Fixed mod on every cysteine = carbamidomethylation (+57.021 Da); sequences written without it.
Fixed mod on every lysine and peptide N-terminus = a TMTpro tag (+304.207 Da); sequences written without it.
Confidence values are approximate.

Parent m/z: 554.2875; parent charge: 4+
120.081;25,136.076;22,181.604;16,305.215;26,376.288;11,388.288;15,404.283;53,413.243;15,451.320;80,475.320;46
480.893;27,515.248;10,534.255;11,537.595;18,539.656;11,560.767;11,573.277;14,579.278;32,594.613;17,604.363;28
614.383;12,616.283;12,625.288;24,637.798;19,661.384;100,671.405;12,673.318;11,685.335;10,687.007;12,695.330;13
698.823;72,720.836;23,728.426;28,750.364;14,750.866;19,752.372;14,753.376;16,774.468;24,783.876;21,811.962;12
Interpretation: VAEGIFETEAPGGYK with a calcium ion in place of two protons (+37.947 Da); the site is not settled (prob. 0.90)
Organism: Mus musculus
Interpreted peaks:
661.38,b(4)
451.32,y(1)
404.28,b(1)
475.32,b(2)
728.43,y(4)
604.36,b(3)
305.22,whole tag
120.08,imm F
774.47,b(5)
720.84,y(10) 2+
136.08,imm Y
413.24,y(5) 2+
614.38,y(2)
671.41,y(3)
376.29,a(1)

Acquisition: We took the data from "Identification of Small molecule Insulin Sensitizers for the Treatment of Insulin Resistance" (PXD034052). In terms of species, the sample is from Mus musculus. Recorded for this sample: multiplex: pooled TMTpro-16plex channels of mixed experimental conditions. The proteins underwent trypsin digestion. For these measurements the instrument was Orbitrap Eclipse and fragmentation was done by HCD.